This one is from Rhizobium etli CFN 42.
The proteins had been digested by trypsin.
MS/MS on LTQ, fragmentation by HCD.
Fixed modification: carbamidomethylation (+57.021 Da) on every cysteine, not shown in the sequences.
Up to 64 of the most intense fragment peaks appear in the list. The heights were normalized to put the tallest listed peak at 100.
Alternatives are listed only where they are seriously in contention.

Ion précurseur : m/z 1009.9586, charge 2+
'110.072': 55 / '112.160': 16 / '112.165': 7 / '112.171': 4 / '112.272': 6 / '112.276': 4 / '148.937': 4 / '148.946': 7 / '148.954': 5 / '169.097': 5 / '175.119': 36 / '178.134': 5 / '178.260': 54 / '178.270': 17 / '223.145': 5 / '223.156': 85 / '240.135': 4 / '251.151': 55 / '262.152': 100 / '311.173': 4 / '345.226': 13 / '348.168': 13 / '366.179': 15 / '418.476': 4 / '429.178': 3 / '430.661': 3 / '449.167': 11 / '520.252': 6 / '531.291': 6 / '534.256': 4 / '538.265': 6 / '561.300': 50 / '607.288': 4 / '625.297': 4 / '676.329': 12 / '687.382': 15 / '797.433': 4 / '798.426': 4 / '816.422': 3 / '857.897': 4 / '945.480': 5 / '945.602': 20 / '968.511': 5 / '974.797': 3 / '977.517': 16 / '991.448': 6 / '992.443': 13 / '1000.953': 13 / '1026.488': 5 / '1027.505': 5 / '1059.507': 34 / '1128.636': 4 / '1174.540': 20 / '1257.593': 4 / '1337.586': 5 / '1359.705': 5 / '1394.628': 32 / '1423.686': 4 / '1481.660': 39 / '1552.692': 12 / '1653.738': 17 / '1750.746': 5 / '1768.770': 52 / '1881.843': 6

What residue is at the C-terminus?
It is arginine (R).

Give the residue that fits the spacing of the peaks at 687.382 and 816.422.
Peak-to-peak difference 129.040; matches glutamate (E), residue mass 129.043.

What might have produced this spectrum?
HIDTASGYDNEEGVGEGIR - secure

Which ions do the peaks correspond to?
110.072 (imm H) | 175.119 (y1) | 223.156 (a2) | 251.151 (b2) | 345.226 (y3) | 348.168 (b3-18) | 366.179 (b3) | 520.252 (b5-18) | 531.291 (y5) | 538.265 (b5) | 607.288 (b6-18) | 625.297 (b6) | 687.382 (y7) | 816.422 (y8) | 1000.953 (parent-18^2+) | 1059.507 (y10) | 1174.540 (y11) | 1394.628 (y13) | 1481.660 (y14) | 1552.692 (y15) | 1653.738 (y16) | 1750.746 (y17-18) | 1768.770 (y17) | 1881.843 (y18)